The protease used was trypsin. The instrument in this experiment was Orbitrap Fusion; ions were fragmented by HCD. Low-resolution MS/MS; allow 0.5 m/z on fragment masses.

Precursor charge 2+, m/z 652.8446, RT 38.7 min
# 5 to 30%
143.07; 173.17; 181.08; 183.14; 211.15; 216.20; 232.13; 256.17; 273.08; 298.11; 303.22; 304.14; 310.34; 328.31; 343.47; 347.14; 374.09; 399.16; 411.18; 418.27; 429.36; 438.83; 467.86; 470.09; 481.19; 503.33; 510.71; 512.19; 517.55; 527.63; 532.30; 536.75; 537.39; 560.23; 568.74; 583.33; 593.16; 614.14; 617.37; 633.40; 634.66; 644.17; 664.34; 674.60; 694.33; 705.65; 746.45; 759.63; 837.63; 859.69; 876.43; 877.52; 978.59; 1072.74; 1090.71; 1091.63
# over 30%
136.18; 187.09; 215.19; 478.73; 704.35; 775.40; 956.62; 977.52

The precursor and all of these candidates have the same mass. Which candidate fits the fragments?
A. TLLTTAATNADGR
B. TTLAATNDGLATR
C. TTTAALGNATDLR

Option A. Count of matched b and y ions: 14 for A, 4 for B and 4 for C.

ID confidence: high
Identified fragments: 232.13 y2 | 347.14 y3 | 418.27 y4 | 532.30 y5 | 633.40 y6 | 704.35 y7 | 775.40 y8 | 876.43 y9 | 438.83 y9++ | 977.52 y10 | 1090.71 y11 | 215.19 b2 | 328.31 b3 | 429.36 b4 | 310.34 b3-H2O | 583.33 b6-H2O | 187.09 a2 | 644.17 parent-H2O++ | 877.52 y9 isotope | 978.59 y10 isotope | 1091.63 y11 isotope